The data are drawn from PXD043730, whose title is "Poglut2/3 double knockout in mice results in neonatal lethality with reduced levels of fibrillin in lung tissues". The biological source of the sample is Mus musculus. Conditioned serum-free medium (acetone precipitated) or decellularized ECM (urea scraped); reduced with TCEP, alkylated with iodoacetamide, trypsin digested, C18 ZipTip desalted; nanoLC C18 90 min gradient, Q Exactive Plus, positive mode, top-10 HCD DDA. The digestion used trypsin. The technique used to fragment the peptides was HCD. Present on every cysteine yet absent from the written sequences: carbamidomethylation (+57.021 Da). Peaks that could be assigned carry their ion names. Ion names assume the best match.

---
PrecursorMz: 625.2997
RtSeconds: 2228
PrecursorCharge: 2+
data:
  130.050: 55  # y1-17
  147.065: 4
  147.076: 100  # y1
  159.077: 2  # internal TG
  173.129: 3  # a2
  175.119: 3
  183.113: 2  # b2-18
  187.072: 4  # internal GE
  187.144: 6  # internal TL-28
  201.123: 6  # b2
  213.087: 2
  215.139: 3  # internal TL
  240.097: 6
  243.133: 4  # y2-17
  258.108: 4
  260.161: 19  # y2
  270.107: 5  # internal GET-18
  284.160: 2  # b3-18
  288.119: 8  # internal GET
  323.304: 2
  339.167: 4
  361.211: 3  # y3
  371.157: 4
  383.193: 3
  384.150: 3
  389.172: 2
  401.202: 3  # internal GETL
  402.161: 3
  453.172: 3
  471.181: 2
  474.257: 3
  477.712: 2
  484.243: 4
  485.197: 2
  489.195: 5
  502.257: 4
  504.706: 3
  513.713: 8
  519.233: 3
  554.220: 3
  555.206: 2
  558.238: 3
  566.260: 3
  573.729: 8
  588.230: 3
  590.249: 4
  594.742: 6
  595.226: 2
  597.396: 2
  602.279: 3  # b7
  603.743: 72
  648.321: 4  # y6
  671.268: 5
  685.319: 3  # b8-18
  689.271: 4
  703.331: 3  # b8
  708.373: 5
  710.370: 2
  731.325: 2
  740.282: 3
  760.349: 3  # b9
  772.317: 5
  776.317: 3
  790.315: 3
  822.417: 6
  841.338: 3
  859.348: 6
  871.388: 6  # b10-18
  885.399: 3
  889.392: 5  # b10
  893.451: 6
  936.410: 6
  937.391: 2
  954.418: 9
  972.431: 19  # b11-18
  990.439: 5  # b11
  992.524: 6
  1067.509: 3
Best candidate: ISTGGGETGETLQ, probability 99%
Mods: none
Calculated mass: 1248.5834 Da
Precursor mass error: +1.2 ppm
Matched intensity: 51%
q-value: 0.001
Protein match: Periostin (Postn, Q62009)
Taxon: Mus musculus
Precursor neutral mass: 1248.585 Da
Termini: one end was not made by the enzyme
Order not fixed by the main ion series: I1-S2, T3-E7